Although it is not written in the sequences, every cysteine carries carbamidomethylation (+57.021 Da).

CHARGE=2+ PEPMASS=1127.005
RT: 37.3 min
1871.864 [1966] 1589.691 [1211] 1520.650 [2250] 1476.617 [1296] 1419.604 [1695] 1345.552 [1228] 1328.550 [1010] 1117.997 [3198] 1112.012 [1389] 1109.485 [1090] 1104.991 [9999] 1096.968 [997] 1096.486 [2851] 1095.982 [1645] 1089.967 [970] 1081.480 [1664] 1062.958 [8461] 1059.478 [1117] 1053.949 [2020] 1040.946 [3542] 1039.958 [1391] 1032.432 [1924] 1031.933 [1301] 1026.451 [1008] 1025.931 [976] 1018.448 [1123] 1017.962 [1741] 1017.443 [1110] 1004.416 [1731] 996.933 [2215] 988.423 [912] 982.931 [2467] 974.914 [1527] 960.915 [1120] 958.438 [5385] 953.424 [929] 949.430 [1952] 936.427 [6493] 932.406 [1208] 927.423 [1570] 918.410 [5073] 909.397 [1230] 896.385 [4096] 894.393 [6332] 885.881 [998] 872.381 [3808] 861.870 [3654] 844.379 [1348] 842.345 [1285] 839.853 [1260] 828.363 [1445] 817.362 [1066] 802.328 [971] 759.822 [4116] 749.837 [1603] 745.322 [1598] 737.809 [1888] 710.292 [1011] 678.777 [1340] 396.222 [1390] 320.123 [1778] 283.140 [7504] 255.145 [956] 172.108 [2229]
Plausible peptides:
1. SSYPGQITGNMICVGFLEGGK, carrying a calcium ion in place of two protons (+37.947 Da) at an undetermined site: possible, 40%
2. another sequence or form: possible, 60%
Identified fragments:
* 745.322 = y(7)
* 844.379 = y(8)
* 1004.416 = y(9)
* 1419.604 = y(13)
* 1520.650 = y(14)
* 817.362 = y(15)++
* 958.438 = y(18)++
* 1039.958 = y(19)++
* 1345.552 = y(12)-NH3
* 872.381 = y(16)-H2O++
* 949.430 = y(18)-H2O++
* 320.123 = b(3)-H2O
* 988.423 = b(10)-NH3
* 1117.997 = prec-H2O++
* 283.140 = int. PGQ
* 396.222 = int. PGQI

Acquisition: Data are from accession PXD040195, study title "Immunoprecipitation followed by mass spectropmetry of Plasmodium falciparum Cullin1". organism=Plasmodium falciparum 3D7. Sample details: material: parasite lysate (asexual erythrocytic stages); genotype: PfCullin-1 GFP knock-in; treatment: GFP-Trap immunoprecipitation; time: asynchronous culture; medium: RPMI 1640-albumax with human erythrocytes; extract: GFP-Trap eluate, in-gel tryptic digest. Enzymatic digestion was performed using trypsin. Instrument: Q Exactive HF (fragmentation by HCD).